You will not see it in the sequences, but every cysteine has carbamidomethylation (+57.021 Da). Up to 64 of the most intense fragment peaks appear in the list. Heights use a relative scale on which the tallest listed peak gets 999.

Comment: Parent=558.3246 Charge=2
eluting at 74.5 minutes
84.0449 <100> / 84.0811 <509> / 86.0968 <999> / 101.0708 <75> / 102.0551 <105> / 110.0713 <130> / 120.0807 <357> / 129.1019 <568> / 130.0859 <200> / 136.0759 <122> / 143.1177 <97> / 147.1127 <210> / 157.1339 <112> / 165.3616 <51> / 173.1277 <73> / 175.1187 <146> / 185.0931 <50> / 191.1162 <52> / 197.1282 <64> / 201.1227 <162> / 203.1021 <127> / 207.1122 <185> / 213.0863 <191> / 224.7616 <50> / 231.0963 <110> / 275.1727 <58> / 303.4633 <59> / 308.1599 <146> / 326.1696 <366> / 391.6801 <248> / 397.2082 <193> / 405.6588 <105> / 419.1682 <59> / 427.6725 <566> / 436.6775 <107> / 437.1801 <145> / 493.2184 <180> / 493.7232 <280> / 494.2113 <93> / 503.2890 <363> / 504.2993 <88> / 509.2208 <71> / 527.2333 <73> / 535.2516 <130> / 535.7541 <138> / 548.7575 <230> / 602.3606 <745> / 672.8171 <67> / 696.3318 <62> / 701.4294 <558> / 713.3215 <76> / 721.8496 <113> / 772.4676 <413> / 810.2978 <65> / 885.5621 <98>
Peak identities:
84.0449 E-H2O immonium
86.0968 L/I immonium
102.0551 a1+
173.1277 int. VT-CO
175.1187 y1+
201.1227 int. VT
203.1021 a2+
213.0863 b2-H2O+
231.0963 b2+
326.1696 b3-H2O+
397.2082 b4-H2O+
503.2890 y4+
602.3606 y5+
701.4294 y6+
772.4676 y7+
Best hit: ETIAVVTLNR
Reliability: 99%
Molecular formula: C48H86N14O16
Monoisotopic mass: 1114.6346 Da
Matched intensity: 43%
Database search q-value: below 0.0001
Observed mass: 1114.635 Da

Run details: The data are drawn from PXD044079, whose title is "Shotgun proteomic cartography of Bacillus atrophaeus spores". The specimen is from Bacillus atrophaeus ATCC 9372. Recorded for this sample: strain: ATCC 9372; material: spores; extract: SDS-PAGE single band, trypsin digest. Digest: trypsin. The mass spectrometer was Q Exactive HF.